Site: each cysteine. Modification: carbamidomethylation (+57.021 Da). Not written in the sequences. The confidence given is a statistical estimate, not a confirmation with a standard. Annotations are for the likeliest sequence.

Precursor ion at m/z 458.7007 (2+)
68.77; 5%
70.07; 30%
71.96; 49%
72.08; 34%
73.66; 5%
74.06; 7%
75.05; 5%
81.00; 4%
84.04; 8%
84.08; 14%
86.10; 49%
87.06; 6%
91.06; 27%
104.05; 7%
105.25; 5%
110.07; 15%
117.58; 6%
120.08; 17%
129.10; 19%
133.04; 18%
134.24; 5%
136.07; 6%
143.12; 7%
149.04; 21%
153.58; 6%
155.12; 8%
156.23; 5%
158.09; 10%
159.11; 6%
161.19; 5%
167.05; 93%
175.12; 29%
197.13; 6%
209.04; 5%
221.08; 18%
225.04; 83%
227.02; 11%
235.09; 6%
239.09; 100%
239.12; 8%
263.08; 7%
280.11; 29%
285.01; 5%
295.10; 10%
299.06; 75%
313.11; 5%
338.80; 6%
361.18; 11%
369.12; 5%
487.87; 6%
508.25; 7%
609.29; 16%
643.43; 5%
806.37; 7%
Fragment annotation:
74.06 → Imm-T
120.08 → Imm-F
133.04 → a1
158.09 → y1-NH3
175.12 → y1
280.11 → a2
361.18 → y3
508.25 → y4
609.29 → y5
Candidate peptides:
- CFTFADR | 0.90
Modifications: only the fixed ones; Calculated mass: 915.3909 Da; Cleavages seen: 4 of 6; Protein match: ATP phosphoribosyltransferase regulatory subunit (hisZ, A0A0K2GGU9); Location: 58-64; Species: Nitrospira moscoviensis; Order taken from the database: C1-F2, A5-D6

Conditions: The biological material was derived from Nitrospira moscoviensis. The sample: run type: fraction series; strain: M-1; genome: NZ_CP011801.1; material: cells; medium: NOB mineral salts medium with nitrite; setting: membrane bioreactor, steady state; extract: soluble protein fraction, high pH reversed-phase fractionated; fraction: high pH fraction 8. enzyme=trypsin. Spectra from Q Exactive.